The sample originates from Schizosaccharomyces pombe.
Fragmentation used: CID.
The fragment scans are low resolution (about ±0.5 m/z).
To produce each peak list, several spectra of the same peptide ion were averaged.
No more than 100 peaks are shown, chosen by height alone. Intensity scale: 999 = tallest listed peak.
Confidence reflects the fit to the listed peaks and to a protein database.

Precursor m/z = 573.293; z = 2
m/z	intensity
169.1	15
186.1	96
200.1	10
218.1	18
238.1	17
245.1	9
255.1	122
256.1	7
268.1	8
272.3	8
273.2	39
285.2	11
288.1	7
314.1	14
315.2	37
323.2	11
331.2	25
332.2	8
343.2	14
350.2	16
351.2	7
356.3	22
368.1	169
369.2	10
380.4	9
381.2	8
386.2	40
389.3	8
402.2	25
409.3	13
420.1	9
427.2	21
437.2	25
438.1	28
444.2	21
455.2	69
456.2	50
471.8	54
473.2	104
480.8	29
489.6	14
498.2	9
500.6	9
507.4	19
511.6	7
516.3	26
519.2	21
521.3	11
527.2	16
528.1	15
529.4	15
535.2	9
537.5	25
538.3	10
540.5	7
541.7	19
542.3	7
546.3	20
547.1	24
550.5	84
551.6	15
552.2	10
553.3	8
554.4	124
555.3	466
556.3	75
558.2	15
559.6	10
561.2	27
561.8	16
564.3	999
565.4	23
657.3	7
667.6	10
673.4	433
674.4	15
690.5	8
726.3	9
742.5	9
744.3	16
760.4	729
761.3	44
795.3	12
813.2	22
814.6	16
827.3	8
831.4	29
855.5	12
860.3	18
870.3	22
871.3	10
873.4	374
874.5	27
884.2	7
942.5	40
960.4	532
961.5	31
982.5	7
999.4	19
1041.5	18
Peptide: NASLSPSSSPAK
Chance of being right: 0.99
Organism: Schizosaccharomyces pombe
Peak assignments: b2 at 186.1, b3-H2O at 255.1, b3 at 273.2, y3 at 315.2, b4-H2O at 368.1, b4 at 386.2, y4 at 402.2, y9++ at 437.2, b5-H2O at 455.2, y10-H2O++ at 471.8, b5 at 473.2, y10++ at 480.8, y11++ at 516.3, p-H2O++ at 564.3, y7 at 673.4, y7 M+1 at 674.4, y8 at 760.4, y8 M+1 at 761.3, b9 at 831.4, y9 at 873.4, y9 M+1 at 874.5, y10-H2O at 942.5, y10 at 960.4, y10 M+1 at 961.5